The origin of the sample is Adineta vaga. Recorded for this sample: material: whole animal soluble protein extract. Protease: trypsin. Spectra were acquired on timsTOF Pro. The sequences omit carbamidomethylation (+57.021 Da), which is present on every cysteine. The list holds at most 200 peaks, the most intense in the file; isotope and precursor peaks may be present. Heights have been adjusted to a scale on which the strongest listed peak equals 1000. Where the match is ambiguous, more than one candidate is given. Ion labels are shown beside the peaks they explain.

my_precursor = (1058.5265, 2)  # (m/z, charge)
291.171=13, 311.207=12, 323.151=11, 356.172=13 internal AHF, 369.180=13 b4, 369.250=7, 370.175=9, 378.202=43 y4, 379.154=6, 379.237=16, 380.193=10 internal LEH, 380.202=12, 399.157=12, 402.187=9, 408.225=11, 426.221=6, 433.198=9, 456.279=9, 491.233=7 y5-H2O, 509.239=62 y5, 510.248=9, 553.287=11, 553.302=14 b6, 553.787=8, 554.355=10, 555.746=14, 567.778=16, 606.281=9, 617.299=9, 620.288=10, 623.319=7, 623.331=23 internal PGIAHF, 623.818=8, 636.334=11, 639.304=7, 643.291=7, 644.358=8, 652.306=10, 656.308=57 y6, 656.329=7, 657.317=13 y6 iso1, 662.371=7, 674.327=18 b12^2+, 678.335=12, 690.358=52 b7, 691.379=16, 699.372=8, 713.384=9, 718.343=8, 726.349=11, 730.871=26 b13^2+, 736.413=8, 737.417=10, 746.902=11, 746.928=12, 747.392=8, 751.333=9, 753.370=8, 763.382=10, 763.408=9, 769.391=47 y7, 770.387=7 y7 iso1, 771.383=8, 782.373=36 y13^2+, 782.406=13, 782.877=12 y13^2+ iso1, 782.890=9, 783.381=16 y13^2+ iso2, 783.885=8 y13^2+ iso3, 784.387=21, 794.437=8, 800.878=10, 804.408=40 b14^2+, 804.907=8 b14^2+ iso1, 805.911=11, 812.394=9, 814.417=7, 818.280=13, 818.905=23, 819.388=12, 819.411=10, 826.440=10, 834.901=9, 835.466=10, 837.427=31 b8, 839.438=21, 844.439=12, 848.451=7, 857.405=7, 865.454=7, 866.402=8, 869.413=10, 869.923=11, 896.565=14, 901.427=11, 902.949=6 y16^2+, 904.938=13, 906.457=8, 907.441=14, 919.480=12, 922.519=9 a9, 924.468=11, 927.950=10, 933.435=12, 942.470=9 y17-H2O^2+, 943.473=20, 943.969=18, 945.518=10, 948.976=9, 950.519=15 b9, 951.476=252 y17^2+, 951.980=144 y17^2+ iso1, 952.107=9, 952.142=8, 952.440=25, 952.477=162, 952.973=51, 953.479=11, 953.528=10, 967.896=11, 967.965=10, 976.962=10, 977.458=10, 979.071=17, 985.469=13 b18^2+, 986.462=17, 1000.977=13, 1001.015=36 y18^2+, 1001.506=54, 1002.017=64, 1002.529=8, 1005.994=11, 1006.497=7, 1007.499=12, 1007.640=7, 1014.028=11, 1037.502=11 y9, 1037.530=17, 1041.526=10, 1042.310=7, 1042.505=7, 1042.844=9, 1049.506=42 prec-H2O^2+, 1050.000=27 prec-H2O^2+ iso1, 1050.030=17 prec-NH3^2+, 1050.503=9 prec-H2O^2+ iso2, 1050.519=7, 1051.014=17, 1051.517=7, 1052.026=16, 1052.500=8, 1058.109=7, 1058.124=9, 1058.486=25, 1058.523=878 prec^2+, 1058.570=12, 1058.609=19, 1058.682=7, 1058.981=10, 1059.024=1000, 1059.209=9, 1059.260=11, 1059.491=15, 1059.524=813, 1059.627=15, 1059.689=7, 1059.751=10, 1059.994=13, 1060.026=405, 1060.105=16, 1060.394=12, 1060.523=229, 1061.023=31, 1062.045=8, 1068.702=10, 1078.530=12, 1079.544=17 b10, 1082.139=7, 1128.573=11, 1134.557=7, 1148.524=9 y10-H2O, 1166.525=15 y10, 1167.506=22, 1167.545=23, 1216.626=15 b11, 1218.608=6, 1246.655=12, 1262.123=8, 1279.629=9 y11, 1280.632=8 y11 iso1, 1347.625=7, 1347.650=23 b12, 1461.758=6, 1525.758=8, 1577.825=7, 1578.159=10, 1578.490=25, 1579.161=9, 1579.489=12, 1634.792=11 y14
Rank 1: DVPGIAHFLEHMLFMGSSK, probability 99%
Modifications: none; Monoisotopic mass: 2115.0282 Da; Bonds covered: 16 of 18; Neutral mass: 2115.038 Da; Stretches of unproven order: G16-S18